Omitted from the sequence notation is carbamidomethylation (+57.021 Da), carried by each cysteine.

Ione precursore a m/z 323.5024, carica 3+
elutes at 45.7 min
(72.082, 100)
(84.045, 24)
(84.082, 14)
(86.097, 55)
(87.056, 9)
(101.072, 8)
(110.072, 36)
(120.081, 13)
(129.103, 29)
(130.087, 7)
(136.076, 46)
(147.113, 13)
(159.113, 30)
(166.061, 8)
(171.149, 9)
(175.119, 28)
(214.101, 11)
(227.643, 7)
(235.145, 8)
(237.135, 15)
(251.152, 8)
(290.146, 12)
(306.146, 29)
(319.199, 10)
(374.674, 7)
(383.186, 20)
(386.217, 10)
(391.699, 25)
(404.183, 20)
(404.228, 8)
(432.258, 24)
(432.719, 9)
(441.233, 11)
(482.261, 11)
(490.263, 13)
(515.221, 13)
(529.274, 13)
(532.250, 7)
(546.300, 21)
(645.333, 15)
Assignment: SVHLQNDR (very high)
Explained intensity: 56%; Backbone bonds with an ion: 6 of 7; Species: Saccharomyces cerevisiae; Stretches of unproven order: Q5-N6
Fragment ions:
- 175.119: y(1) +R
- 290.146: y(2) +D
- 532.250: y(4) +QN
- 645.333: y(5) +L
- 391.699: y(6)^2 +H
- 441.233: y(7)^2 +V
- 515.221: y(4)-NH3
- 383.186: y(6)-NH3^2
- 432.719: y(7)-NH3^2
- 159.113: a(2)
- 237.135: int. VH
- 251.152: int. HL
- 72.082: imm. V
- 84.045: imm. Q-NH3
- 86.097: imm. L/I
- 87.056: imm. N
- 101.072: imm. Q
- 110.072: imm. H

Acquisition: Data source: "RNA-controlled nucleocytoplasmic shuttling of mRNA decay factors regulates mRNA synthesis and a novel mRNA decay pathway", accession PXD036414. The material is from Saccharomyces cerevisiae. Conditions of this sample: treatment: anti-FLAG pull-down (bait Xrn1-FLAG); extract: SDS-PAGE in-gel tryptic digest. Protein cleavage by trypsin. Fragment spectra were generated by HCD and measured on Q Exactive.